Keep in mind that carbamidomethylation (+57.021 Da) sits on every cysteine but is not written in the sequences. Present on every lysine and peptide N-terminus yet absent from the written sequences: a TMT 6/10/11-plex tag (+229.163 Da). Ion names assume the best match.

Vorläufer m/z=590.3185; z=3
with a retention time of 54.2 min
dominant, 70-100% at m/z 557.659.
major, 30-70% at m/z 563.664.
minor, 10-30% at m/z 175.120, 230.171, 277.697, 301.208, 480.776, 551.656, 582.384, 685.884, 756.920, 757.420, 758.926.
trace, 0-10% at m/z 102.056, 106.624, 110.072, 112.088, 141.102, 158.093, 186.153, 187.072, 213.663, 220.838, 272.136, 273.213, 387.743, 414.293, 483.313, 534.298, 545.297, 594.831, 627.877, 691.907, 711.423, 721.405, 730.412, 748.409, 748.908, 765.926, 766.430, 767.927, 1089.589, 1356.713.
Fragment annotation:
- 175.12: y1
- 387.74: y4^2
- 480.78: y6^2
- 1089.59: y7
- 545.30: y7^2
- 594.83: y8^2
- 301.21: b1
- 414.29: b2
- 158.09: y1-NH3
- 272.14: y2-NH3
- 685.88: y10-H3PO4^2
- 483.31: b3-H3PO4
- 582.38: b4-H3PO4
- 711.42: b5-H3PO4
- 627.88: b8-H3PO4^2
- 691.91: b9-H3PO4^2
- 273.21: a1
- 557.66: p-H3PO4^3
- 187.07: internal EG
- 102.06: Imm-E
- 112.09: Imm-R-NH3
- 230.17: whole tag
Sequence: ALS(+79.97)VEGEKQNR
How sure: near certain
Mass error: +2.9 ppm; Stretches of unproven order: G6-E7, K8-N10

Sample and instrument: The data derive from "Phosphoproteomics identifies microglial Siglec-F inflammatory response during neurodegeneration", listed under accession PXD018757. The sample originates from Mus musculus. Protease for the digest: trypsin. These are HCD spectra.